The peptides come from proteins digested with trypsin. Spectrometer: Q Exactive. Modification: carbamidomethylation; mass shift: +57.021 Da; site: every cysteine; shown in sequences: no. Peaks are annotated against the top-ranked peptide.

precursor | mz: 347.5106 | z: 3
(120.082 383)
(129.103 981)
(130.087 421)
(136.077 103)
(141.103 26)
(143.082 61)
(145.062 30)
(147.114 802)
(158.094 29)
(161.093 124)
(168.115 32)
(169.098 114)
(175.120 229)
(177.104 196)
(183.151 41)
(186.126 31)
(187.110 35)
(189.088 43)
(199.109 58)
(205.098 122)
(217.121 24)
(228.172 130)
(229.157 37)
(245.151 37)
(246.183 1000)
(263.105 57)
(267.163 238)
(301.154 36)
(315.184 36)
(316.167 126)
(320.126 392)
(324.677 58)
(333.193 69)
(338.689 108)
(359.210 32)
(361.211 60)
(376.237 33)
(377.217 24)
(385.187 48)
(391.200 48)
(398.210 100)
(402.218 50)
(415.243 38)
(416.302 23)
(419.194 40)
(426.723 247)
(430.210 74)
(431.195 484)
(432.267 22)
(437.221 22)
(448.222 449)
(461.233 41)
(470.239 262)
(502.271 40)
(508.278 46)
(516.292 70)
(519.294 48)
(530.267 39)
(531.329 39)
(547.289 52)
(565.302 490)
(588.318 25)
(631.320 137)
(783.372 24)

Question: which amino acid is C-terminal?
Arginine, symbol R.

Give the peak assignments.
120.08 -> immonium F; 158.09 -> y1-NH3; 161.09 -> a2; 175.12 -> y1; 189.09 -> b2; 267.16 -> y4^2; 316.17 -> y5-NH3^2; 320.13 -> internal-GFD; 324.68 -> y5^2; 398.21 -> y6^2; 415.24 -> y3-NH3; 426.72 -> y7^2; 432.27 -> y3; 461.23 -> y8-H2O^2; 470.24 -> y8^2; 516.29 -> y4-NH3; 631.32 -> y5-NH3

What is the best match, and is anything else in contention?
TSGFDTTRR 99%

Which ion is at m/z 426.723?
At m/z 426.723: y7^2, corresponding to the last 7 residues (GFDTTRR), charge 2+.

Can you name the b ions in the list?
b2.

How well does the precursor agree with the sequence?
The calculated m/z equals 347.5088; accordingly, the error equals +5.1 ppm.

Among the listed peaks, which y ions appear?
y1, y3, y4, y5, y6, y7 and y8.